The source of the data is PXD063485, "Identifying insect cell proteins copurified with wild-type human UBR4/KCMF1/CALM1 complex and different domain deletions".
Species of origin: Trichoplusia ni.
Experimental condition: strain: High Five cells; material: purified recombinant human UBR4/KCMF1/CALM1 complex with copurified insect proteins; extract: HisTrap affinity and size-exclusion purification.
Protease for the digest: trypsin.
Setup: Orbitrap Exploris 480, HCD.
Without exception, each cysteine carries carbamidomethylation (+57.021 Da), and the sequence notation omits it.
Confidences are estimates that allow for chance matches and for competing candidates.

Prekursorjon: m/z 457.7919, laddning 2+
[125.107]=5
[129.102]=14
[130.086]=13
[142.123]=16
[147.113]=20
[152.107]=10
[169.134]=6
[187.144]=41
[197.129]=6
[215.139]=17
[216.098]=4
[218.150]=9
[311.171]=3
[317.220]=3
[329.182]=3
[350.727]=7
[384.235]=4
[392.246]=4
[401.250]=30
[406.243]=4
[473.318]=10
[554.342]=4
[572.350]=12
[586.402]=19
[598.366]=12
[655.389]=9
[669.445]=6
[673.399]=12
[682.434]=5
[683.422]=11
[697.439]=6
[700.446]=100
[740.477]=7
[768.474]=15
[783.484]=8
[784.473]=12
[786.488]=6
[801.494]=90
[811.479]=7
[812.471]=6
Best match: LTNLRVAK 0.99
Modifications: none; Calculated monoisotopic mass: 913.5709 Da; Share of listed intensity explained: 82%; Protein match: Large ribosomal subunit protein uL29 (LOC113501556, A0A7E5WEG5); Cleavage: one end was not made by the enzyme
Ion assignments: y6 700.45, y7 801.49, a2 187.14, y7²⁺ 401.25, y1 147.11, y5 586.40, b2 215.14, b7 768.47, y1-H2O 129.10, y1-NH3 130.09, y7-NH3 784.47, b5 598.37, y6-NH3 683.42, y4 473.32, y2 218.15, y7-H2O 783.48, y6²⁺ 350.73, a7 740.48, b6 697.44, b2-H2O 197.13, a6 669.45, internal TN 216.10, y7-H2O²⁺ 392.25, internal NLR 384.24, b3 329.18, b3-H2O 311.17, y3 317.22